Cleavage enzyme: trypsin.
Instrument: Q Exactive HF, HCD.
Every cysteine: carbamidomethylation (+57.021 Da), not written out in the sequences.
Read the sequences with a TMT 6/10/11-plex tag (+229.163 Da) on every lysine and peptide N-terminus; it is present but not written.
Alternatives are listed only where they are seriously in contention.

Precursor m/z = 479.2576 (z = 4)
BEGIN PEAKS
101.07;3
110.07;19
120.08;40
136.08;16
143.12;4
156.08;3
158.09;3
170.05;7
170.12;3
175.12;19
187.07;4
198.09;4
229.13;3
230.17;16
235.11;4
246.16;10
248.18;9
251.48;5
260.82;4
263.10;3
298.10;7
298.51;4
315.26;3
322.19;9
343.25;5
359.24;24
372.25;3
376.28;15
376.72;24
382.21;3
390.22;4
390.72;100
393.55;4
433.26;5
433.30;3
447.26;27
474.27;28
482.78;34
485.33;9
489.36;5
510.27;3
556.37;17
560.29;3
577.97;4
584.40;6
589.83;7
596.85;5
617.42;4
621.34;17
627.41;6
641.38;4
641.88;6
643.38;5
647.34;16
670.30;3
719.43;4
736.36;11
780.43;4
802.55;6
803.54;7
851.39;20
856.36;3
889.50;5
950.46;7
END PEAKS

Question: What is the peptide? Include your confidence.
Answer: RGEAHLAVN(deam)DFDLAR (prob. 99%)

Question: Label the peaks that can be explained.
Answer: 175.12 y1 | 246.16 y2 | 359.24 y3 | 474.27 y4 | 621.34 y5 | 736.36 y6 | 851.39 y7 | 950.46 y8 | 643.38 b4 | 322.19 b4(2+) | 780.43 b5 | 390.72 b5(2+) | 260.82 b5(3+) | 447.26 b6(2+) | 298.51 b6(3+) | 482.78 b7(2+) | 589.83 b9(2+) | 393.55 b9(3+) | 647.34 b10(2+) | 158.09 y1-NH3 | 229.13 y2-NH3 | 382.21 b5-NH3(2+) | 187.07 int(GE) | 235.11 int(DF-CO) | 263.10 int(DF) | 110.07 imm(H) | 120.08 imm(F) | 230.17 whole tag

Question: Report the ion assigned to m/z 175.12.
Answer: At m/z 175.12: y1, corresponding to the last residue (R), charge 1+.

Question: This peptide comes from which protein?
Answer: Peptidyl-prolyl cis-trans isomerase FKBP4 (Fkbp4, Q9QVC8), residues 359 to 373.

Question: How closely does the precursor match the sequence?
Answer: Expected m/z 479.2562; deviation +2.9 ppm.